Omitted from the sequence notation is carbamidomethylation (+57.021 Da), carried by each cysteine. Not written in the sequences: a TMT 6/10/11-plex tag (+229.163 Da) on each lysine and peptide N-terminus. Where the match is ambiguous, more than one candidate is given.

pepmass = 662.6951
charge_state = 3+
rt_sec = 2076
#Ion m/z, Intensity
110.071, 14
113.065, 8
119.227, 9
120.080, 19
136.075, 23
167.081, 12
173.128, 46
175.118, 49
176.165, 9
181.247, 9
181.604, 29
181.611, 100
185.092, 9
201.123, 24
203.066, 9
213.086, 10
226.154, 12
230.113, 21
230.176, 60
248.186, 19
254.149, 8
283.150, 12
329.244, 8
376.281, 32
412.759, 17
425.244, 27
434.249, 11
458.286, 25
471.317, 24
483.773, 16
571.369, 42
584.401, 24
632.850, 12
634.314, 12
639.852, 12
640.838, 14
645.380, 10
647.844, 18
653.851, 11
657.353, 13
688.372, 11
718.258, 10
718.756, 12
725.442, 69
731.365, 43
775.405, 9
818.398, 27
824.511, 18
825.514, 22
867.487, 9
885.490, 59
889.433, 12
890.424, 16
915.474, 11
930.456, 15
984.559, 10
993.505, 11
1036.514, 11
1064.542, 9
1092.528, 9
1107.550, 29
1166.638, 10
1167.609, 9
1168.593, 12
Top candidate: VEIPGVATTASPSSEVGR [99%]
Monoisotopic mass: 1985.0632 Da
Mass error: +0.1 ppm
Intensity explained: 24%
Bonds covered: 10 of 17
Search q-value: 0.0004
Taxon: Escherichia coli
Precursor neutral mass: 1985.063 Da
Residues the ladder does not order: P4-G5, A7-T9, S13-G17
Annotation: 175.118 (y1); 634.314 (y6); 731.365 (y7); 818.398 (y8); 889.433 (y9); 329.244 (b1); 458.286 (b2); 571.369 (b3); 725.442 (b5); 824.511 (b6); 254.149 (int. PGV)

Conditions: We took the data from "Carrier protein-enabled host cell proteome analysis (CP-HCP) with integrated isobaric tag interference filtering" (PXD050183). Taxon: Escherichia coli. Experimental condition: strain: DH5-alpha; material: cell lysate digest; medium: LB broth. Digestion of the proteins employed trypsin. Mass spectrometer: Orbitrap Fusion. Fragmentation method: HCD.